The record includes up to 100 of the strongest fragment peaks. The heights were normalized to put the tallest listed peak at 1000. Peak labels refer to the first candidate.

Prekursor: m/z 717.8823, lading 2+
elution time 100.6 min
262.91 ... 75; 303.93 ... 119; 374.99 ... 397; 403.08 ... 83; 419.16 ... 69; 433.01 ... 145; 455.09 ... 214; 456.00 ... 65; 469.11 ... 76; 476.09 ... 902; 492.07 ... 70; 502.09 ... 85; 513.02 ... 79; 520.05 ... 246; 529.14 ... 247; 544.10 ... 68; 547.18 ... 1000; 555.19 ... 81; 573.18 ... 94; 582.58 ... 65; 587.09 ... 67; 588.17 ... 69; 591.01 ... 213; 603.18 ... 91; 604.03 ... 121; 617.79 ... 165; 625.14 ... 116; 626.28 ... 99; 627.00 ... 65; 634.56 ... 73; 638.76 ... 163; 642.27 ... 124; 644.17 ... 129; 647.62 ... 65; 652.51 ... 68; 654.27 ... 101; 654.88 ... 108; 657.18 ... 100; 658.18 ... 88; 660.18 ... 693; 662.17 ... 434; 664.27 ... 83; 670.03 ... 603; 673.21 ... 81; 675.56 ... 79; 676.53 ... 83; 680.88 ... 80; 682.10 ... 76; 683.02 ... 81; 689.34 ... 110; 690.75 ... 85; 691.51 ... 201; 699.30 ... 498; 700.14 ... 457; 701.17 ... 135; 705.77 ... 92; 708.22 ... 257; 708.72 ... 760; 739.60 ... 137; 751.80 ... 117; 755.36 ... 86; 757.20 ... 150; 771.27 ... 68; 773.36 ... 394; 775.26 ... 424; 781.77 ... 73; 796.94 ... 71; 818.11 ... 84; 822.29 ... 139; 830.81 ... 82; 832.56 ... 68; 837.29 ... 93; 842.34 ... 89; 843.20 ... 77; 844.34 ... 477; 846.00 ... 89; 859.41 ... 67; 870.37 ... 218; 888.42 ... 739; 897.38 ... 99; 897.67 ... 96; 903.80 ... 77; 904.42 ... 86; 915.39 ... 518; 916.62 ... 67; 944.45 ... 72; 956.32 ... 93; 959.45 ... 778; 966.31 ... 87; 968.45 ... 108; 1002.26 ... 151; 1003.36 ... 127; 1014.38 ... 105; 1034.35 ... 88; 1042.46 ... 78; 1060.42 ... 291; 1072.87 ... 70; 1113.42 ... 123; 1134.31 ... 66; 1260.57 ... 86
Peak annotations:
m/z 303.93: y2
m/z 374.99: y3
m/z 476.09: y4
m/z 547.18: y5
m/z 660.18: y6
m/z 773.36: y7
m/z 844.34: y8
m/z 915.39: y9
m/z 1014.38: y10
m/z 638.76: y12++
m/z 520.05: b5
m/z 591.01: b6
m/z 662.17: b7
m/z 775.26: b8
m/z 888.42: b9
m/z 959.45: b10
m/z 1060.42: b11
m/z 1260.57: b13
m/z 529.14: y5-H2O
m/z 642.27: y6-H2O
m/z 897.38: y9-H2O
m/z 403.08: b4-H2O
m/z 502.09: b5-H2O
m/z 573.18: b6-H2O
m/z 644.17: b7-H2O
m/z 757.20: b8-H2O
m/z 870.37: b9-H2O
m/z 1042.46: b11-H2O
m/z 1113.42: b12-H2O
m/z 492.07: a5
m/z 708.72: precursor-H2O++
Peptide matches:
  SAFDVAAILATAER, near certain
Chemical formula: C63H103N17O21
Precursor mass error: -1.0 ppm
Explained intensity: 57%
Backbone bonds with an ion: 11 of 13
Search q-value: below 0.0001
Observed mass: 1433.750 Da
Order not fixed by the main ion series: S1-A2, F3-D4

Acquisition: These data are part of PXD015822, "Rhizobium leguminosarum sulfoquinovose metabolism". Species: Rhizobium cf. leguminosarum. Conditions of this sample: material: whole cell lysate; treatment: sulfoquinovose. Protein cleavage by trypsin. Peptides were fragmented with CID and the spectra were recorded on LTQ Orbitrap Elite. Expect fragment mass errors of up to 0.5 m/z.